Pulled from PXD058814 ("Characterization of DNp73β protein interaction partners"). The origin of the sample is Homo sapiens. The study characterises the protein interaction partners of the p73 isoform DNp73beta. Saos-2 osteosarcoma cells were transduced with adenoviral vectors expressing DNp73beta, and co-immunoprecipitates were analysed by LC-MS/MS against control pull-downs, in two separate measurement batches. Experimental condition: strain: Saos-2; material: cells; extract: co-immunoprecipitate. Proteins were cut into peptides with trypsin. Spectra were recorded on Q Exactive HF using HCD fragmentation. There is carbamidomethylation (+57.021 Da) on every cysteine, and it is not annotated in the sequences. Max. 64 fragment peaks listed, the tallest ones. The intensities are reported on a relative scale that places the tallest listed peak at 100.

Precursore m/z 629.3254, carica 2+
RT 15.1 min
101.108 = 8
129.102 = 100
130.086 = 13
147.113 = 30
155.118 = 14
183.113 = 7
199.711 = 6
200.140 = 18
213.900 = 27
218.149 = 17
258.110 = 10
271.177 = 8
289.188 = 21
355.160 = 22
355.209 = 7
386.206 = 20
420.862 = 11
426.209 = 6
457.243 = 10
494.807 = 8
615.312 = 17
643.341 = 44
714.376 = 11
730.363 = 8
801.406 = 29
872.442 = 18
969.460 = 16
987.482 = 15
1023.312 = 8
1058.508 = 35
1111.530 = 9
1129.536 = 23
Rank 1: KKEPGDQEGAAK, 0.90
Precursor mass error: +0.1 ppm; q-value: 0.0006; Protein: Chromodomain-helicase-DNA-binding protein 6 (CHD6, Q8TD26); Location: 98-109; Measured neutral mass: 1256.636 Da; Order not fixed by the main ion series: K2-G9
Peak assignments: 147.113 (y1), 218.149 (y2), 289.188 (y3), 1129.536 (y11), 969.460 (b9), 1111.530 (b11), 129.102 (y1-H2O), 130.086 (y1-NH3), 200.140 (y2-H2O), 271.177 (y3-H2O), 457.243 (y5-H2O), 101.108 (a1), 258.110 (internal EGA)